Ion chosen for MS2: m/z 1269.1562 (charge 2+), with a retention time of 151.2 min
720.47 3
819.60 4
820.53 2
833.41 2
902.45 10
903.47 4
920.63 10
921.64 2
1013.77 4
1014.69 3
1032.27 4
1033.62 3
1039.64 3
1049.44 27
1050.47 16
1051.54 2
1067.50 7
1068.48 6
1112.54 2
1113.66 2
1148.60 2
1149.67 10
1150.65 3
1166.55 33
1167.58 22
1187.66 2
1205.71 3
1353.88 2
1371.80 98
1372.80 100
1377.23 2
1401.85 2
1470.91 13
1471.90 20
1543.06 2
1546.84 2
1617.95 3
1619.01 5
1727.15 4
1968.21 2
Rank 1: [+57.0215]-LYIDEQTFVPC[+57.0215]TPLGIMEILK
Certainty: very low
Neutral mass: 2536.298 Da
What each peak is:
819.60  b6
820.53  b6 13C
902.45  b7-H2O
920.63  b7
921.64  b7 13C
1013.77  y9
1014.69  y9 13C
1039.64  a8
1049.44  b8-H2O
1067.50  b8
1148.60  b9-H2O
1149.67  b9-NH3
1150.65  b9-NH3 13C
1166.55  b9
1167.58  b9 13C
1353.88  y12-H2O
1371.80  y12
1372.80  y12 13C
1470.91  y13
1617.95  y14

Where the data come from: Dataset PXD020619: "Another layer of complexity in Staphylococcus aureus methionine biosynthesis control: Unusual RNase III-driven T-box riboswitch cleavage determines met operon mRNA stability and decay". The analysed material came from Staphylococcus aureus subsp. aureus str. Newman. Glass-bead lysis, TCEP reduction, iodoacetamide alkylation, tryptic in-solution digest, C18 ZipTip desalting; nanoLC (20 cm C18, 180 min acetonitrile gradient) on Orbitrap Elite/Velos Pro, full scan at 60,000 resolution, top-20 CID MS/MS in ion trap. The sample was digested using trypsin. Peptides were fragmented with CID. MS2 resolution: low (0.5 m/z tolerance).